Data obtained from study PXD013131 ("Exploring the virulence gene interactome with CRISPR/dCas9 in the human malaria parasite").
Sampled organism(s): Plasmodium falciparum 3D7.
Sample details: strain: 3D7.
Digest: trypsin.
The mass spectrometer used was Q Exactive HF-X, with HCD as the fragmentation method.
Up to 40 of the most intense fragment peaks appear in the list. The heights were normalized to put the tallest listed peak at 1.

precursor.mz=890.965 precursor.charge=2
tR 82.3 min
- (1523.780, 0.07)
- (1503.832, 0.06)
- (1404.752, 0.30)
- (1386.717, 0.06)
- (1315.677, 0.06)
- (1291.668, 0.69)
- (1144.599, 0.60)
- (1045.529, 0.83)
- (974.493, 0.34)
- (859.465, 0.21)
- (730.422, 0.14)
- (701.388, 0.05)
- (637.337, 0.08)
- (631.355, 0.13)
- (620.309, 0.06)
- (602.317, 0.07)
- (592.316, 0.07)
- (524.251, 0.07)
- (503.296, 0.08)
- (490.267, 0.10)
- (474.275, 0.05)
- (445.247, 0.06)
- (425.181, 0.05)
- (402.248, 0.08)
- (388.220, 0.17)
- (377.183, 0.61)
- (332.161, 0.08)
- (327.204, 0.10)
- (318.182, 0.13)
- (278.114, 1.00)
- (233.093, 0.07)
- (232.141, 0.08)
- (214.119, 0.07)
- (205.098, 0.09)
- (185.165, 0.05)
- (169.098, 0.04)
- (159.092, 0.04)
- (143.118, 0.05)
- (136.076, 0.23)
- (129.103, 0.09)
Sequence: YNVLFVADEVQTGLGR
Confidence in the match: 0.99
Could also be: -
Molecular formula: C80H125N21O25 | Calculated monoisotopic mass: 1779.9155 Da | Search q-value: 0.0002 | Protein: Ornithine aminotransferase (OAT, Q6LFH8) | Position in protein: 226-241
Fragment matches:
278.114,b2
1045.529,y10
1291.668,y12
377.183,b3
1144.599,y11
974.493,y9
1404.752,y13
136.076,imm. Y
859.465,y8
730.422,y7
631.355,y6
327.204,NVL internal
490.267,b4
503.296,y5
232.141,y2
402.248,y4
637.337,b5
214.119,NV internal
620.309,b5-NH3
1503.832,y14
474.275,NVLF internal
Looks chimeric with: FGIVEGLMTTVHASTANQLVVDGPSK [z=3] - b2 205.098, b3 318.182, y4 388.220, y6 602.317, y7 701.388, y14 1386.717, y15 1523.780